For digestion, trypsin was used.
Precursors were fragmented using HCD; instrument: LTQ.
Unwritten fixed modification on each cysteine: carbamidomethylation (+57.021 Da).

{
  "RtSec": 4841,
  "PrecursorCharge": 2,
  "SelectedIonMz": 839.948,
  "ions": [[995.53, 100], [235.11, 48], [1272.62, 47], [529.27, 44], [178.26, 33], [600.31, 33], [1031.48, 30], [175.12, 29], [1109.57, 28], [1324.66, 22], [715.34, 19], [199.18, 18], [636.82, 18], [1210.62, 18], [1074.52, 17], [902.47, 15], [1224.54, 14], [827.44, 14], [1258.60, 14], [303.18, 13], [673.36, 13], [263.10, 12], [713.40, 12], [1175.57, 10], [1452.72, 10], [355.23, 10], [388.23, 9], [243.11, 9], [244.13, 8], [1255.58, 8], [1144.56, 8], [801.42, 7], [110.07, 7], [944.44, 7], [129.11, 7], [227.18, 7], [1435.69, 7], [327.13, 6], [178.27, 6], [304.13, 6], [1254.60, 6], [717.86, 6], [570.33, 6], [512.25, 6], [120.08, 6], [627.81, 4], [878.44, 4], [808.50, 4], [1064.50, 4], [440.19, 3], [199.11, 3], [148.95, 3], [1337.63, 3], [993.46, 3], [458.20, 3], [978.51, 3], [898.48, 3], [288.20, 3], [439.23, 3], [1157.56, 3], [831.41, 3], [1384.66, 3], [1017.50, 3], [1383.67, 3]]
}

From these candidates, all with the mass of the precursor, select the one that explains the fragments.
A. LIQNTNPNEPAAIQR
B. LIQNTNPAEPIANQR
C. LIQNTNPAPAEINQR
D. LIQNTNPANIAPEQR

Pick D, LIQNTNPANIAPEQR.

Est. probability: 0.99
Assigned peaks: 995.53 -> y9, 529.27 -> y4, 600.31 -> y5, 175.12 -> y1, 1109.57 -> y10, 1324.66 -> y12, 199.18 -> a2, 1210.62 -> y11, 827.44 -> y7, 303.18 -> y2, 713.40 -> y6, 1452.72 -> y13, 355.23 -> b3, 243.11 -> QN internal, 227.18 -> b2, 1435.69 -> y13-NH3, 717.86 -> y13-H2O²⁺, 570.33 -> b5, 512.25 -> y4-NH3, 458.20 -> QNTN internal, 978.51 -> y9-NH3, 898.48 -> y8